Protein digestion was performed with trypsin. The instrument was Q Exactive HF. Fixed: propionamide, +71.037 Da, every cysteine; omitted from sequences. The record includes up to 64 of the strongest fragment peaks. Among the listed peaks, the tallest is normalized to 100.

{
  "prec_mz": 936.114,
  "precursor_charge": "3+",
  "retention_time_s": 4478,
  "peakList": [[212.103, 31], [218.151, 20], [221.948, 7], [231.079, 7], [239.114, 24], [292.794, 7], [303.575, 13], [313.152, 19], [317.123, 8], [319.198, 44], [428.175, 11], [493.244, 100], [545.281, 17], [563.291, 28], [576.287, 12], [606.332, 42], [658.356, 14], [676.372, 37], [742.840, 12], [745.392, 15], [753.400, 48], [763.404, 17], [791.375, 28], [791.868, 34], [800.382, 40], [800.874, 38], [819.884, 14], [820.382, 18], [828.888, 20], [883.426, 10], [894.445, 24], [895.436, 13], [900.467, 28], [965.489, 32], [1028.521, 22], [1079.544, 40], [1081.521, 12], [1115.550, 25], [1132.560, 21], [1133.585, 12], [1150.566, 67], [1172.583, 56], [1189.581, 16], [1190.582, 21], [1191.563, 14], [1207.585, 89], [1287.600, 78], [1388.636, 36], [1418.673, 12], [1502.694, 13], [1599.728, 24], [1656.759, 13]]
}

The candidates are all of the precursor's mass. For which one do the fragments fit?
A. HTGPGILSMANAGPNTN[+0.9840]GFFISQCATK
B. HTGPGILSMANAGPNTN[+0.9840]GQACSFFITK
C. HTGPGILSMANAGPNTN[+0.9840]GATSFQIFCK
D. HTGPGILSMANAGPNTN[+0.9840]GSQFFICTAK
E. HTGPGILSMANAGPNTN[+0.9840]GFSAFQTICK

Result: D, HTGPGILSMANAGPNTN[+0.9840]GSQFFICTAK. The number of matched b and y ions is 21 for A, 19 for B, 19 for C, 26 for D and 19 for E.

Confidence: 0.98
Annotation: {"y2": 218.15, "y3": 319.20, "y4": 493.24, "y5": 606.33, "y6": 753.40, "y7": 900.47, "y8": 1028.52, "y9": 1115.55, "y10": 1172.58, "y11": 1287.60, "y12": 1388.64, "y13": 1502.69, "y14": 1599.73, "y14++": 800.38, "y15": 1656.76, "y15++": 828.89, "b2": 239.11, "b6": 563.29, "b7": 676.37, "b8": 763.40, "b9": 894.45, "b10": 965.49, "b11": 1079.54, "b12": 1150.57, "b13": 1207.59, "b15": 1418.67, "y7-NH3": 883.43, "y13-H2O++": 742.84, "y14-H2O++": 791.38, "y14-NH3++": 791.87, "y15-H2O++": 819.88, "y15-NH3++": 820.38, "b6-H2O": 545.28, "b7-H2O": 658.36, "b8-H2O": 745.39, "b12-H2O": 1132.56, "b13-H2O": 1189.58, "b13-NH3": 1190.58, "internal-PN": 212.10, "internal-PNT": 313.15, "internal-PNTN[+0.9840]": 428.18}